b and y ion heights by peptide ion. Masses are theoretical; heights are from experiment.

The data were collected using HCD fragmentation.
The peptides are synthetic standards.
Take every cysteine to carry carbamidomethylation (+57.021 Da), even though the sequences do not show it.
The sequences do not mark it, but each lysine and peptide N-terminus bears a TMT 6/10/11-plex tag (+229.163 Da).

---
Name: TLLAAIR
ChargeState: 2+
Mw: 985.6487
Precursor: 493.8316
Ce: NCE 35
masses: [175.119, 272.184, 288.203, 331.218, 359.240, 430.277, 444.302, 543.361, 557.386, 628.423, 656.445, 699.460, 812.544]
heights: [100, 2, 5, 18, 4, 8, 23, 11, 33, 63, 17, 75, 12]
ion: ["y1", "y5²⁺", "y2", "b1", "y3", "y4", "b2", "y5", "b3", "b4", "y6", "b5", "b6"]

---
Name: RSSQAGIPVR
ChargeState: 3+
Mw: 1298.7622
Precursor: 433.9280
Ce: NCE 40
masses: [175.119, 186.124, 193.639, 274.187, 280.671, 344.701, 371.240, 380.219, 386.271, 408.730, 465.272, 484.324, 541.346, 560.335, 612.383, 816.453, 827.473, 914.505]
heights: [100, 7, 11, 7, 4, 9, 47, 10, 6, 60, 27, 4, 22, 15, 17, 24, 3, 5]
ion: ["y1", "y3²⁺", "b1²⁺", "y2", "b3²⁺", "b4²⁺", "y3", "b5²⁺", "b1", "b6²⁺", "b7²⁺", "y4", "y5", "b3", "y6", "b6", "y8", "y9"]

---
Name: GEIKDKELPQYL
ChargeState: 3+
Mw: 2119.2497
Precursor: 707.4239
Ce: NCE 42
masses: [132.102, 287.192, 295.165, 416.234, 423.224, 443.792, 501.305, 520.277, 529.318, 633.361, 679.934, 744.455, 800.997, 849.524, 886.576, 913.553, 917.540, 1001.603, 1119.661]
heights: [15, 11, 24, 45, 3, 10, 100, 21, 18, 3, 11, 74, 27, 6, 5, 10, 3, 23, 5]
ion: ["y1", "b1", "y2", "b2", "y3", "b4²⁺", "b5²⁺", "y4", "b3", "y5", "b6²⁺", "b7²⁺", "b8²⁺", "b9²⁺", "b4", "b10²⁺", "y11²⁺", "b5", "y7"]

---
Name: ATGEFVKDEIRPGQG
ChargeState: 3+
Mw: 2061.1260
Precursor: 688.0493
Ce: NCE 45
masses: [204.098, 261.119, 301.207, 358.172, 402.255, 459.276, 514.273, 588.319, 596.361, 614.846, 627.357, 653.874, 664.380, 718.395, 735.387, 737.914, 756.400, 774.937, 830.946, 834.456, 871.427, 881.470, 1228.685, 1327.753]
heights: [30, 24, 94, 97, 35, 33, 30, 100, 12, 3, 83, 45, 3, 24, 52, 3, 80, 6, 5, 22, 20, 3, 7, 3]
ion: ["y2", "y3", "b1", "y4", "b2", "b3", "y5", "b4", "b7²⁺", "y9²⁺", "y6", "b8²⁺", "y10²⁺", "b9²⁺", "b5", "y11²⁺", "y7", "b10²⁺", "y13²⁺", "b6", "y8", "y14²⁺", "y9", "y10"]

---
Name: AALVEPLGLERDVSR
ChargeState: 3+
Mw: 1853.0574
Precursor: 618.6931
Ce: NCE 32
masses: [175.119, 262.151, 301.207, 316.677, 361.219, 372.244, 466.251, 476.246, 485.328, 571.320, 584.397, 632.347, 635.841, 685.375, 689.916, 713.440, 741.917, 747.430, 777.436, 796.964, 840.480, 980.598, 1141.632, 1222.724]
heights: [19, 3, 8, 16, 36, 9, 3, 4, 20, 100, 24, 1, 3, 4, 3, 62, 5, 42, 11, 3, 12, 2, 1, 2]
ion: ["y1", "y2", "b1", "y5²⁺", "y3", "b2", "y8²⁺", "y4", "b3", "y10²⁺", "b4", "y5", "y11²⁺", "y12²⁺", "b11²⁺", "b5", "y13²⁺", "b12²⁺", "y14²⁺", "b13²⁺", "b14²⁺", "b8", "y10", "b10"]

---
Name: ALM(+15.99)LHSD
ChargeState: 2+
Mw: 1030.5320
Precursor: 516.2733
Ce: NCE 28
masses: [134.045, 221.077, 301.207, 358.136, 406.239, 414.291, 449.755, 471.220, 561.327, 674.411, 811.470]
heights: [1, 14, 3, 29, 100, 11, 53, 2, 36, 60, 2]
ion: ["y1", "y2", "b1", "y3", "b5²⁺", "b2", "b6²⁺", "y4", "b3", "b4", "b5"]

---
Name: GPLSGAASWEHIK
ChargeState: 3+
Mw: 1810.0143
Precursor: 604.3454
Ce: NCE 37
masses: [287.192, 313.713, 376.276, 378.234, 384.244, 471.274, 489.360, 497.328, 514.790, 550.309, 584.361, 614.338, 626.419, 641.382, 657.854, 661.838, 712.419, 718.380, 755.461, 762.922, 783.456, 870.488, 941.541, 1028.573, 1056.568, 1099.610, 1185.610, 1227.668, 1314.700]
heights: [6, 44, 100, 6, 2, 4, 81, 9, 8, 2, 9, 1, 56, 30, 2, 15, 33, 2, 31, 2, 35, 49, 7, 14, 14, 3, 28, 2, 2]
ion: ["b1", "y3²⁺", "y1", "y4²⁺", "b2", "y5²⁺", "y2", "b3", "y6²⁺", "y7²⁺", "b4", "y9²⁺", "y3", "b5", "y10²⁺", "b11²⁺", "b6", "b12²⁺", "y4", "y12²⁺", "b7", "b8", "y5", "y6", "b9", "y7", "b10", "y9", "y10"]

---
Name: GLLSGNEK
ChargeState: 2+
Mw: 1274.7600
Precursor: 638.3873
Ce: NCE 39
masses: [287.192, 376.276, 400.276, 505.318, 513.360, 600.392, 619.361, 657.413, 676.383, 763.415, 771.456, 876.499, 900.499, 989.583]
heights: [64, 59, 100, 18, 58, 26, 11, 12, 31, 49, 17, 25, 17, 7]
ion: ["b1", "y1", "b2", "y2", "b3", "b4", "y3", "b5", "y4", "y5", "b6", "y6", "b7", "y7"]